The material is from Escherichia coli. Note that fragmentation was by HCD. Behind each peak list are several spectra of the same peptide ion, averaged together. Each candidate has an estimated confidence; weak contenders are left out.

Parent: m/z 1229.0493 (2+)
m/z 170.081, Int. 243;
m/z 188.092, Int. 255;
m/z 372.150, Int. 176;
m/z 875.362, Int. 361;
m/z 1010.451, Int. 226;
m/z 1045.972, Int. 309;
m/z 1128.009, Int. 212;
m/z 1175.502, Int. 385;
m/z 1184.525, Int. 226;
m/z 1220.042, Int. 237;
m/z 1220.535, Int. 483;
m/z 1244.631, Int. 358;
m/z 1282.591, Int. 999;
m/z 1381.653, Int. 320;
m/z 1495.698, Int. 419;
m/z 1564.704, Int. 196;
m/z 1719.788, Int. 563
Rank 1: VPEEQEREGLDVNSHGENAYNA (confidence 90%)
Chemical formula: C101H153N31O41
Calculated mass: 2456.0840 Da
Source protein: Ammonium transporter AmtB (amtB, P69681)
Position in protein: 407-428
Order not shown by the fragments: V1-D11, G16-N18, Y20-N21
Labelled peaks: 875.362 [y_8], 1175.502 [y_11], 1282.591 [b_11], 1381.653 [b_12], 1495.698 [b_13], 1719.788 [b_15], 1010.451 [b_18++], 1045.972 [b_19++], 1184.525 [b_21++], 1564.704 [b_14-H2O], 1220.042 [p-H2O++], 1220.535 [p-NH3++], 372.150 [GENA internal]